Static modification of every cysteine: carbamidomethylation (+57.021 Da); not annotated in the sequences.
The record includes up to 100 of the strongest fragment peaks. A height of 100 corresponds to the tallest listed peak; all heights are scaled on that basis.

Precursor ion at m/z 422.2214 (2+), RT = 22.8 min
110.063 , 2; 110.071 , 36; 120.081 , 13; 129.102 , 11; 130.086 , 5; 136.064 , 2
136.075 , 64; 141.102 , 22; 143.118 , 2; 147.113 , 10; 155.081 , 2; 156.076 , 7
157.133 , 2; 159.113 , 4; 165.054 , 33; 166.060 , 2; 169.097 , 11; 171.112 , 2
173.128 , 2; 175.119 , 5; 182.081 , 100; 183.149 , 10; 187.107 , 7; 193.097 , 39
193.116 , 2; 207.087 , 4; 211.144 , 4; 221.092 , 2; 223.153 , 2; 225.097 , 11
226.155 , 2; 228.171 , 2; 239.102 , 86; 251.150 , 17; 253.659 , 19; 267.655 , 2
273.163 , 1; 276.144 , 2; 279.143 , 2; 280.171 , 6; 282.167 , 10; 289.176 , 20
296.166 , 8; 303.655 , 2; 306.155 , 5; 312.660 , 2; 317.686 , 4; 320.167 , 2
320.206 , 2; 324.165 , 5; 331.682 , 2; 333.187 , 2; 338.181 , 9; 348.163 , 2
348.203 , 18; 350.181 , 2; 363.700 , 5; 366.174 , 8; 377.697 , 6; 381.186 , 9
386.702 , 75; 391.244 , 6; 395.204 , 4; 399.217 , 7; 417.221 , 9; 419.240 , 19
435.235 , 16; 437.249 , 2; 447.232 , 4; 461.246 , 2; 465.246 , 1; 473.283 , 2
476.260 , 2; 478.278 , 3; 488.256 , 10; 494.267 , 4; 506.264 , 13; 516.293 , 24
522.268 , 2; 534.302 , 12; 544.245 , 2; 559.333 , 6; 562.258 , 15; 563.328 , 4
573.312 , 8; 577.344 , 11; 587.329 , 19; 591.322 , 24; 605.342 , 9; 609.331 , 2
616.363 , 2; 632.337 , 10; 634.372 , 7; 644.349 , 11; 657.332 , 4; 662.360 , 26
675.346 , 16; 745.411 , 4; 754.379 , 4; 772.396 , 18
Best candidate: APLHSVGY
ID confidence: firm, 99%
Other candidates: none found
Mods: none | Formula: C39H58N10O11 | Monoisotopic mass: 842.4287 Da | Explained intensity: 69% | Bond coverage: 7 of 7 | Measured neutral mass: 842.428 Da | Specificity: one end was not made by the enzyme | Order taken from the database: none
Fragment matches: 110.071 -> imm H; 136.075 -> imm Y; 141.102 -> a2; 159.113 -> internal SV-CO; 169.097 -> b2; 182.081 -> y1; 183.149 -> internal PL-CO; 187.107 -> internal SV; 207.087 -> internal HS-H2O; 211.144 -> internal PL; 221.092 -> y2-H2O; 223.153 -> internal LH-CO; 225.097 -> internal HS; 239.102 -> y2; 251.150 -> internal LH; 306.155 -> internal HSV-H2O; 320.167 -> internal LHS-H2O; 324.165 -> internal HSV; 331.682 -> b7²⁺; 338.181 -> internal LHS; 348.203 -> internal PLH; 377.697 -> y7-H2O²⁺; 381.186 -> internal HSVG; 386.702 -> y7²⁺; 391.244 -> a4; 419.240 -> b4; 435.235 -> internal PLHS; 437.249 -> internal LHSV; 478.278 -> a5; 488.256 -> b5-H2O; 506.264 -> b5; 534.302 -> internal PLHSV; 544.245 -> y5-H2O; 562.258 -> y5; 577.344 -> a6; 587.329 -> b6-H2O; 591.322 -> internal PLHSVG; 605.342 -> b6; 634.372 -> a7; 644.349 -> b7-H2O; 657.332 -> y6-H2O; 662.360 -> b7; 675.346 -> y6; 754.379 -> y7-H2O; 772.396 -> y7

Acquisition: Recorded for this sample: run type: standard; material: synthetic tryptic peptide pool. Fragmentation by HCD; spectra measured on Orbitrap Fusion ETD. The peptides are synthetic standards.